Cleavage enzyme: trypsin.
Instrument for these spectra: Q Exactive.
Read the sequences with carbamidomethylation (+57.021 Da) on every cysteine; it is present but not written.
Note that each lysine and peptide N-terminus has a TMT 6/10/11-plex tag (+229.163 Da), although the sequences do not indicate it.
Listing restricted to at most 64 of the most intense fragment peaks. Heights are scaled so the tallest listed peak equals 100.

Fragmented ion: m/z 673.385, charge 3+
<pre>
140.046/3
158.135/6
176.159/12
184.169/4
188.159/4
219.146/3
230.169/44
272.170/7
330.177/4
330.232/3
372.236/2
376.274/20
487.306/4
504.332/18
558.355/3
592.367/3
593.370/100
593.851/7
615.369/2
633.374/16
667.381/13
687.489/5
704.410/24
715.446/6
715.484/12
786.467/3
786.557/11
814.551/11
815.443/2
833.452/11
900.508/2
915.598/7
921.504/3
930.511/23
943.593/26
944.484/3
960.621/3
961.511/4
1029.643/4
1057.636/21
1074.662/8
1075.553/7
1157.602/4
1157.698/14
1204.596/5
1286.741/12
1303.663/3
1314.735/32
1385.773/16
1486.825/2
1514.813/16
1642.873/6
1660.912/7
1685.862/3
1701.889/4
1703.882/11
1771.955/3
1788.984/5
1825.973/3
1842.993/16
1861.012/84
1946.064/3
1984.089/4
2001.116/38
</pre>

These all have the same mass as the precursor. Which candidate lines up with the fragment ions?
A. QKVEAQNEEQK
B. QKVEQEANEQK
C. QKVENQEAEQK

Answer: C
Ion matches (b and y): 13 for A, 13 for B and 18 for C.

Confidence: very strong
Marked peaks:
| m/z | ion |
|---|---|
| 376.274 | y1 +K |
| 504.332 | y2 +Q |
| 633.374 | y3 +E |
| 704.410 | y4 +A |
| 833.452 | y5 +E |
| 961.511 | y6 +Q |
| 1075.553 | y7 +N |
| 1204.596 | y8 +E |
| 1303.663 | y9 +V |
| 1660.912 | y10 +K |
| 715.484 | b2 +QK |
| 814.551 | b3 +V |
| 943.593 | b4 +E |
| 1057.636 | b5 +N |
| 1314.735 | b7 +QE |
| 1385.773 | b8 +A |
| 1514.813 | b9 +E |
| 1642.873 | b10 +Q |
| 487.306 | y2-NH3 |
| 615.369 | y3-H2O |
| 815.443 | y5-H2O |
| 944.484 | y6-NH3 |
| 330.232 | a1 |
| 687.489 | a2 |
| 786.557 | a3 |
| 915.598 | a4 |
| 1029.643 | a5 |
| 1286.741 | a7 |
| 1486.825 | a9 |
| 667.381 | prec-H2O^3 |
| 230.169 | intact tag |